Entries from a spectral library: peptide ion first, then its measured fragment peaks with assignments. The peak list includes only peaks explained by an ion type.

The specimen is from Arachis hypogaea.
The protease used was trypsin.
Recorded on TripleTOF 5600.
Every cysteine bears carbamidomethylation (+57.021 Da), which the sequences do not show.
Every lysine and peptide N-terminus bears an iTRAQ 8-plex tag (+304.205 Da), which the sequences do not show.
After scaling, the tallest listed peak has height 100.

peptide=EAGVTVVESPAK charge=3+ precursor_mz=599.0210
434.255,100% b1+
505.286,30% b2+
522.348,22% y2+
562.305,61% b3+
619.405,26% y3+
633.388,41% a4+
661.393,69% b4+
706.446,32% y4+
744.412,30% b5-H2O+
762.443,72% b5+
835.488,30% y5+
861.493,19% b6+
ID confidence: 0.99

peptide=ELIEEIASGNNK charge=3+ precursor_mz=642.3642
434.250,62% b1+
451.316,100% y1+
547.334,87% b2+
547.350,53% y2-H2O+
565.356,39% y2+
660.430,39% b3+
737.411,63% y11-H2O++
789.466,40% b4+
918.501,71% b5+
ID confidence: 0.99